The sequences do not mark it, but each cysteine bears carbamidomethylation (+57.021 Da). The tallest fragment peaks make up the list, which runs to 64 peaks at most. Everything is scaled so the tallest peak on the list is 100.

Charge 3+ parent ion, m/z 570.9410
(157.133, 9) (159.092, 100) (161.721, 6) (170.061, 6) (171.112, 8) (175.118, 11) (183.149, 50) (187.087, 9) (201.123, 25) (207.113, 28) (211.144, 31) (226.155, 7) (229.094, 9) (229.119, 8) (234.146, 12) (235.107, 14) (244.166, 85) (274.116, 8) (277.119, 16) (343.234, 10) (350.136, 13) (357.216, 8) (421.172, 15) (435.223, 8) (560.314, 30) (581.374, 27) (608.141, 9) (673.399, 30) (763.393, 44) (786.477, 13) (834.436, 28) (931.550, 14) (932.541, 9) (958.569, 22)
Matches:
1. FSDIGNGWAGSFEVPK - 90%
Elemental formula: C79H111N19O24 | Mass error: -2.2 ppm | Explained intensity: 57% | Bond coverage: 6 of 15 | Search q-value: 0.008 | Stretches of unproven order: F1-S2, I4-W8, G10-E13, P15-K16
Ions assigned: 244.166 (y_2); 343.234 (y_3); 763.393 (y_7); 834.436 (y_8); 235.107 (b_2); 350.136 (b_3); 226.155 (y_2-H2O); 207.113 (a_2); 171.112 (IG internal); 201.123 (DI-CO internal); 229.094 (GNG internal); 229.119 (DI internal); 277.119 (FE internal); 421.172 (GSFE internal); 159.092 (immonium W)

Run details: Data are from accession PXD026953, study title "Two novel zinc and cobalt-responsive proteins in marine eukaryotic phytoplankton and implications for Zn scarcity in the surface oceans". Conditions of this sample: organism: Thalassiosira pseudonana; strain: CCMP1335; material: whole cells; treatment: cobalt added (no zinc); time: log phase; medium: EDTA-buffered trace metal seawater medium. For digestion, trypsin was used. Measurements were performed with Q Exactive as the instrument.